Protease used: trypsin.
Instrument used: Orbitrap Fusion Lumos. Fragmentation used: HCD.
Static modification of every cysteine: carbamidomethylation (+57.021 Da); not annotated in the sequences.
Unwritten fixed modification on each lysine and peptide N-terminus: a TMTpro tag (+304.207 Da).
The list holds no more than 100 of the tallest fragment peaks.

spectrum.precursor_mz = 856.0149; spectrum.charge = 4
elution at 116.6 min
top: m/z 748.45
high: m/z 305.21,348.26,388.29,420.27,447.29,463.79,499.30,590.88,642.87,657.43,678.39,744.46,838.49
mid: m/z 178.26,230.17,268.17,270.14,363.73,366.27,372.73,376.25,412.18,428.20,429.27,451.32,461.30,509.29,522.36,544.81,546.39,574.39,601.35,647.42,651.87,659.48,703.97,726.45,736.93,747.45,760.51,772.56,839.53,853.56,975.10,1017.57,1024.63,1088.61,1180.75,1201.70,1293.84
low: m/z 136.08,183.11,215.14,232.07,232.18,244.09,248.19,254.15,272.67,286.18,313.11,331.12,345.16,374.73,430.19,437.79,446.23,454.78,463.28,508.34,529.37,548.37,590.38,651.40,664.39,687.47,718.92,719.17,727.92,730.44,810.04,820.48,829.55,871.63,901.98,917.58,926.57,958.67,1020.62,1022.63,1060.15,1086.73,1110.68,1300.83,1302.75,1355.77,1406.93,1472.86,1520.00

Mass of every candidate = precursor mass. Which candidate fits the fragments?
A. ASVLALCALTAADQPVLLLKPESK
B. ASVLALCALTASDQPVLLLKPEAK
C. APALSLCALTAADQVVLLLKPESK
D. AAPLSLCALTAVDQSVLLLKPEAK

Answer: D
Number of matched b and y ions: 3 for A, 16 for B, 11 for C and 28 for D.

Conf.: confident
Peak identities: 215.14 [internal-LT], 232.07 [internal-CA], 244.09 [internal-DQ], 268.17 [internal-ALT-H2O], 286.18 [internal-ALT], 305.21 [tag ion], 313.11 [internal-DQS-H2O], 331.12 [internal-DQS], 345.16 [internal-LCA], 348.26 [a1], 374.73 [y4++], 376.25 [b1], 429.27 [b2-H2O], 430.19 [internal-VDQS], 447.29 [b2], 451.32 [y1], 522.36 [y2], 546.39 [internal-LK], 590.88 [y5++], 647.42 [y6++], 651.40 [y3], 657.43 [b4], 659.48 [internal-LLK], 703.97 [y7++], 726.45 [b5-H2O], 730.44 [y4-H2O], 744.46 [b5], 748.45 [y4], 760.51 [y8++], 772.56 [internal-LLLK], 810.04 [y9++], 839.53 [b6-H2O], 853.56 [y10++], 917.58 [y11++], 975.10 [y12++], 1017.57 [b7], 1024.63 [y13++], 1060.15 [y14++], 1088.61 [b8], 1110.68 [y15++], 1180.75 [y5], 1201.70 [b9], 1293.84 [y6], 1302.75 [b10], 1355.77 [b11-H2O], 1406.93 [y7], 1520.00 [y8]